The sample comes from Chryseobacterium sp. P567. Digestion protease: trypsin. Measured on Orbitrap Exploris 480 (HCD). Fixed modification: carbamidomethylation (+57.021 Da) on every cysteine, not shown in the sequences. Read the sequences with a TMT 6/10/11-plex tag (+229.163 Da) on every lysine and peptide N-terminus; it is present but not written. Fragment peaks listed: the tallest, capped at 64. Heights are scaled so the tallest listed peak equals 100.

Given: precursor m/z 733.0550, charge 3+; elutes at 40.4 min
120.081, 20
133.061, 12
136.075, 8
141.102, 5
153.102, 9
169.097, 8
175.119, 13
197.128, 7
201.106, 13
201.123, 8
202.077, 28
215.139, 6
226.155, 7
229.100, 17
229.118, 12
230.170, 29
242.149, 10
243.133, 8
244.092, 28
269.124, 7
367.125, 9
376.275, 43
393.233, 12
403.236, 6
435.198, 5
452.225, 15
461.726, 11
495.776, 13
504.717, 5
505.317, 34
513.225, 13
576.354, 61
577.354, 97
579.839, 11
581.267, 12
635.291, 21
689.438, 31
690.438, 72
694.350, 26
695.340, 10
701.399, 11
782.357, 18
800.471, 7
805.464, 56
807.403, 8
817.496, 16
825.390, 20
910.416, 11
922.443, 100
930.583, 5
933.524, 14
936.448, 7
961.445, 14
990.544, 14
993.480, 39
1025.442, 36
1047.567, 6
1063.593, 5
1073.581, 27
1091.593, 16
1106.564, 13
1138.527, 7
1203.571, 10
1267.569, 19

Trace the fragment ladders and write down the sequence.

Precursor (3+) at m/z 733.0550: neutral mass 2196.143 Da.

y fragments, read from the C-terminus, starting with one water and one proton (19.018):
y1 175.119: +156.101 = R
y3 452.225: +277.106 = a gap that may be N + Y (this step gives no order)
y4 581.267: +129.042 = E
y5 694.350: +113.083 = L/I
y6 825.390: +131.040 = M
y7 922.443: +97.053 = P
y8 993.480: +71.037 = A
y9 1106.564: +113.084 = L/I
Last y ion to whole peptide (MH+): 1090.59 = a gap that this step does not resolve

Starting from a proton (1.007), the b series reads from the N-terminus:
b1 393.233: +392.226 = Y with the terminal +229.16
b3 577.354: +184.121 = a gap that may be A + L/I (this step gives no order)
b4 690.438: +113.084 = L/I
b5 805.464: +115.026 = D
b6 933.524: +128.060 = Q
b7 990.544: +57.020 = G
b8 1091.593: +101.049 = T

These singly charged ions give only part of the sequence: Y[184.121 Da]LDQGTLAPMLE[277.106 Da]R. I and L are not distinguished.

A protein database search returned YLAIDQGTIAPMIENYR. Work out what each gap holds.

- LA: calculated 184.121, observed 184.121
- NY: calculated 277.106, observed 277.106
Its calculated mass is 2196.145 Da, and the precursor gives 2196.143.

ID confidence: secure, 99%
Labelled peaks:
136.08,immonium Y
141.10,int AP-CO
169.10,int AP
175.12,y1
197.13,int TI-H2O
201.11,int PM-CO
201.12,int ID-CO
215.14,int TI
229.10,int PM
229.12,int ID
230.17,cleaved tag
243.13,int IE
244.09,int DQ
393.23,b1
435.20,y3-NH3
452.23,y3
461.73,y7++
577.35,b3
581.27,y4
690.44,b4
694.35,y5
805.46,b5
825.39,y6
922.44,y7
933.52,b6
990.54,b7
993.48,y8
1063.59,a8
1073.58,b8-H2O
1091.59,b8
1106.56,y9